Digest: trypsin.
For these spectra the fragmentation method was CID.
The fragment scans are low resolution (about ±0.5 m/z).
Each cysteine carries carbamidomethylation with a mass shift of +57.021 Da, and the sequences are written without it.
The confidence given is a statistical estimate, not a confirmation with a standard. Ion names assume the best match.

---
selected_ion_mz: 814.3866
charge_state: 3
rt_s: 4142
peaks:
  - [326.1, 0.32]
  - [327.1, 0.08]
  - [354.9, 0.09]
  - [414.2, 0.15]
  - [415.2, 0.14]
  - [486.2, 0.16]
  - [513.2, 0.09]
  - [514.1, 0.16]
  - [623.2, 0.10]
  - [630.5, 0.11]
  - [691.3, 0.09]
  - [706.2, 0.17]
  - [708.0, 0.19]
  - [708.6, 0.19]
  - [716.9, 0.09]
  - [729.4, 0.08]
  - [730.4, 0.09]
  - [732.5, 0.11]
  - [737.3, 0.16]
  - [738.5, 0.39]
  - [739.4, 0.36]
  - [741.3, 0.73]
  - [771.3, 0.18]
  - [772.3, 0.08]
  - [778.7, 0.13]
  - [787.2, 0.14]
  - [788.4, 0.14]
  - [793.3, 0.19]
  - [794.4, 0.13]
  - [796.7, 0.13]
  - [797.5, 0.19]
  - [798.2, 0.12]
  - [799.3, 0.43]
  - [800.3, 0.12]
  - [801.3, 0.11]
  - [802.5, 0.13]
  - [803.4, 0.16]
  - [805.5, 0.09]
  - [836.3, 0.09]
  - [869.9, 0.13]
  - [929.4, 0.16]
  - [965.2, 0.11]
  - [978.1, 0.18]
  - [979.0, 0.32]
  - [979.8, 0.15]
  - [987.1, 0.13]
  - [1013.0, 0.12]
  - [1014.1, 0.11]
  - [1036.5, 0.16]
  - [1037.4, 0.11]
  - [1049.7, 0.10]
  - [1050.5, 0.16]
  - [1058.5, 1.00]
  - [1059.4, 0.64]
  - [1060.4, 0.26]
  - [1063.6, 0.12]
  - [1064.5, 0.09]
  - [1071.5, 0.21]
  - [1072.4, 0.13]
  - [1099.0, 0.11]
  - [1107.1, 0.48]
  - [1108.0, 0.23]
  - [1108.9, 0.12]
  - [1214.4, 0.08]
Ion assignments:
- 326.1: y3 +PPI
- 486.2: y4 +C
- 623.2: y5 +H
- 737.3: y6 +N
- 836.3: y7 +V
- 1036.5: y9 +AE
- 771.3: y13++
- 1071.5: y19++
- 1063.6: b9
- 1058.5: b18++
- 1107.1: b19++ +P
- 630.5: b11-H2O++ or y11-H2O++
- 803.4: b14++ or b7
- 1037.4: y9 isotope
- 1064.5: b9 isotope
Putative peptide: WLATDESPYTLQAEVNHCPPI
Certainty: confident
Modifications: only the fixed ones | Elemental formula: C109H161N27O35S | Mass error: +0.4 ppm | Bonds covered: 10 of 20 | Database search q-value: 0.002 | Measured neutral mass: 2440.138 Da | Order not fixed by the main ion series: W1-L2, A3-P8, T10-Q12, A13-E14, P20-I21